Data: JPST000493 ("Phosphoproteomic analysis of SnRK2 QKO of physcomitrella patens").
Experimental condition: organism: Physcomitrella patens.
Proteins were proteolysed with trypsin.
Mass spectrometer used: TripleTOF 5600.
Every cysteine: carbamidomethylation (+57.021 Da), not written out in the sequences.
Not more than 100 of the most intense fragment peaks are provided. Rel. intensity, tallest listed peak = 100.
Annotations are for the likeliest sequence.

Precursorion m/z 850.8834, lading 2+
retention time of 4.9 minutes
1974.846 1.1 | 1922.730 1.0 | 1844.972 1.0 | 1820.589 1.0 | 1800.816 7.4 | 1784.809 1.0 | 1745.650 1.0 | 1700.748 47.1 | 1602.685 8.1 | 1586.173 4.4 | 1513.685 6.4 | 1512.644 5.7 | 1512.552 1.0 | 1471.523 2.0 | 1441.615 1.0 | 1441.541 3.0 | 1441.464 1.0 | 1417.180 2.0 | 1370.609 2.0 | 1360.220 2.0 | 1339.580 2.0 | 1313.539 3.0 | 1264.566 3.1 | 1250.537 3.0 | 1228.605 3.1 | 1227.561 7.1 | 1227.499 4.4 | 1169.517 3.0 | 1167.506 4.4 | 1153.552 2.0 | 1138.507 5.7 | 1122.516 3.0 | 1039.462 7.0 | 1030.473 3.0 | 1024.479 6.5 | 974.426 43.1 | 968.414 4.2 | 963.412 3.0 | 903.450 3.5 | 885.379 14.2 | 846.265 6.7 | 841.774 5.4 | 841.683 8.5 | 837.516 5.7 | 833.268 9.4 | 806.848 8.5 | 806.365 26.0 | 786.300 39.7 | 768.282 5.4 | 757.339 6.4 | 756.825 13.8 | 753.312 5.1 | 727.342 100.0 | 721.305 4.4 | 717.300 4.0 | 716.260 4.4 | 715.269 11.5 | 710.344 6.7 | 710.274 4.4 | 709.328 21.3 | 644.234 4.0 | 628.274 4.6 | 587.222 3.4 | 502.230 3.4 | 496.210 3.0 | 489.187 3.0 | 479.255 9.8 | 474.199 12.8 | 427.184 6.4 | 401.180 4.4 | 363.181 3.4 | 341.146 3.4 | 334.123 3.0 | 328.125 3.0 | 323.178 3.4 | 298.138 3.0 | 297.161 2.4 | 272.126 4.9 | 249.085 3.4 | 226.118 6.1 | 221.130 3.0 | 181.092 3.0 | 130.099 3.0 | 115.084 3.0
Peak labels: 298.138 -> internal PAE, 427.184 -> internal PAEE, 474.199 -> b4, 628.274 -> b6, 644.234 -> internal PAEECG, 709.328 -> b7-18, 727.342 -> b7, 974.426 -> y10, 1024.479 -> b10, 1227.561 -> y13, 1313.539 -> b12, 1441.615 -> b14, 1512.644 -> b15, 1700.748 -> parent
Interpretation: M[Oxidation]TPQPGVPAEECGAAVA, probability 0.90
PTMs: oxidation on M1
Elemental formula: C70H113N19O26S2
Calculated mass: 1699.7546 Da
Intensity explained: 42%
Neutral mass: 1699.752 Da
Order taken from the database: M1-Q4, P5-G6, P8-E10, E11-C12, G13-A14, V16-A17